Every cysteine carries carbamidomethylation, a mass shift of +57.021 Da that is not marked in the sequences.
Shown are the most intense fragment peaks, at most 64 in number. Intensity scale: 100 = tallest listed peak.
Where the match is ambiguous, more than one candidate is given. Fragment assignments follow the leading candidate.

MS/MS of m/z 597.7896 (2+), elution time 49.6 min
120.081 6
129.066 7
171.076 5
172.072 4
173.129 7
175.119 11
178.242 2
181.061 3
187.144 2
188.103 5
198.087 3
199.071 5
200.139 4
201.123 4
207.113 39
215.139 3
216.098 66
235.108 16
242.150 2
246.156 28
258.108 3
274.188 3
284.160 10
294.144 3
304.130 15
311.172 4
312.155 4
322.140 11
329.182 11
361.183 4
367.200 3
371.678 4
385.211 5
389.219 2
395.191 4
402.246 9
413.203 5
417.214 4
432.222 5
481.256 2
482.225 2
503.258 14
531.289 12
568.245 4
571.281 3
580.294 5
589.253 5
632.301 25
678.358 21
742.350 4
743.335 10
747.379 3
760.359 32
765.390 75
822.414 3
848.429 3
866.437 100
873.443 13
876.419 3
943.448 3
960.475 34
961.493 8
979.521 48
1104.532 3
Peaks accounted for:
- y1, 175.12
- y2, 246.16
- y3, 361.18
- y4, 432.22
- y5, 503.26
- y6, 632.30
- y7, 760.36
- y8, 873.44
- y9, 960.48
- b2, 235.11
- b3, 322.14
- y7-H2O, 742.35
- y7-NH3, 743.34
- y7-H2O^2, 371.68
- y9-NH3, 943.45
- b3-H2O, 304.13
- b4-H2O, 417.21
- a2, 207.11
- a3, 294.14
- int(AAD), 258.11
- int(SLQ-H2O), 311.17
- int(SLQ), 329.18
- imm F, 120.08
Candidate: SFSLQEAADAR 0.99
Modifications: none
Elemental formula: C50H79N15O19
Mass error: -2.5 ppm
Explained intensity: 39%
Observed mass: 1193.565 Da
Residues the ladder does not order: S1-F2

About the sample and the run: The sample was sourced from Moorella thermoacetica ATCC 39073. The digestion used trypsin. Acquired on Orbitrap Fusion Lumos with HCD.